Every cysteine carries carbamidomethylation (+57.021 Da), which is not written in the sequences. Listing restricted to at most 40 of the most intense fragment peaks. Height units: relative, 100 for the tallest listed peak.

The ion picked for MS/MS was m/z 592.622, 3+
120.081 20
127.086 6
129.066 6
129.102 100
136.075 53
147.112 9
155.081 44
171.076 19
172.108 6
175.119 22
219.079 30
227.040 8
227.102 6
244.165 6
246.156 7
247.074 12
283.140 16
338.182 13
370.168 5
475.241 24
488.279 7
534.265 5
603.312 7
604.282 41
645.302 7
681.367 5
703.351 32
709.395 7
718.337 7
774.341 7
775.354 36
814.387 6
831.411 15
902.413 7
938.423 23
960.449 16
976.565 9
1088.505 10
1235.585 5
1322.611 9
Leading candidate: [+43.0058]-KPGQSFQEQVEHYR
Chance of being right: 75%
Other possibilities: K[+43.0058]PGQSFQEQVEHYR (15%)
Localization is not certain.
Protein: U2 snRNP-associated SURP motif-containing protein (U2SURP, O15042)
Position in protein: 866-879
Species: Homo sapiens
Precursor neutral mass: 1774.844 Da
Peak labels (first sequence): 120.081 [F immonium] | 136.075 [Y immonium] | 155.081 [b3-17^2] | 172.108 [b1] | 175.119 [y1] | 283.140 [int. PGQ] | 338.182 [y2] | 370.168 [int. PGQS] | 475.241 [y3] | 604.282 [y4] | 645.302 [int. PGQSFQ] | 703.351 [y5] | 814.387 [y6-17] | 831.411 [y6] | 960.449 [y7] | 1088.505 [y8] | 1235.585 [y9] | 1322.611 [y10]

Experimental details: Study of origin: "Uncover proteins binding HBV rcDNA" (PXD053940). Sampled organism(s): Homo sapiens. The sample: strain: HepG2-NTCP-K7; material: cell extract; time: 5 min; extract: streptavidin bead pull-down, urea elution. Proteins were digested with trypsin. The fragmentation method was HCD, and the measurements were made on Orbitrap Exploris 480.